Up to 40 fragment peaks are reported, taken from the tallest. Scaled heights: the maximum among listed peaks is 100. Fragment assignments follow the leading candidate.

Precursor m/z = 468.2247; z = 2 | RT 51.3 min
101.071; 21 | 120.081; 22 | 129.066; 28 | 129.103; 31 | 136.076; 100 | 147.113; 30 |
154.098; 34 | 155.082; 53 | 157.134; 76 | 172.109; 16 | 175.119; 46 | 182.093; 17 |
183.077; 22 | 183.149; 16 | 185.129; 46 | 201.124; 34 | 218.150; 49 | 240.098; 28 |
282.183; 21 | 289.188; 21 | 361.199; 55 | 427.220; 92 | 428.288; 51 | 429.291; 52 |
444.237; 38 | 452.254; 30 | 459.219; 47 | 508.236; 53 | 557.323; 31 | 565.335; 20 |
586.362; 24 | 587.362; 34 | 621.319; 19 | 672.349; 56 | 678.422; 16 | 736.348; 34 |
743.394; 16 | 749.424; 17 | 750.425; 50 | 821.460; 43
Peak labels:
175.119 → y1 +R
361.199 → y2 +W
508.236 → y3 +M(ox)
621.319 → y4 +L
736.348 → y5 +D
444.237 → y3-CH4SO
557.323 → y4-CH4SO
672.349 → y5-CH4SO
182.093 → b2-H2O
183.077 → b2-NH3
101.071 → a1
172.109 → a2
459.219 → precursor-H2O^2+
Leading candidate: QADLM(ox)WR
Match probability: 0.99
Also possible: none
PTMs: oxidation on M5 | Calculated monoisotopic mass: 934.4331 Da | Explained intensity: 31% | Bond coverage: 5 of 6 | Precursor neutral mass: 934.435 Da | Stretches of unproven order: Q1-A2

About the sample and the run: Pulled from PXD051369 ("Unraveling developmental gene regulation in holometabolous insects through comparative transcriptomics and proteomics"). The analysed material came from Bombyx mori. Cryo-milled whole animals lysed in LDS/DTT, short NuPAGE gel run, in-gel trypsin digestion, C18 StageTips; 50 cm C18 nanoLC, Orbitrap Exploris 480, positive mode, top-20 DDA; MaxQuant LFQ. Recorded for this sample: material: whole animal; time: pupa, day 3 post-pupation; stage: pupa. enzyme=trypsin. Run on Orbitrap Exploris 480, fragmented with HCD.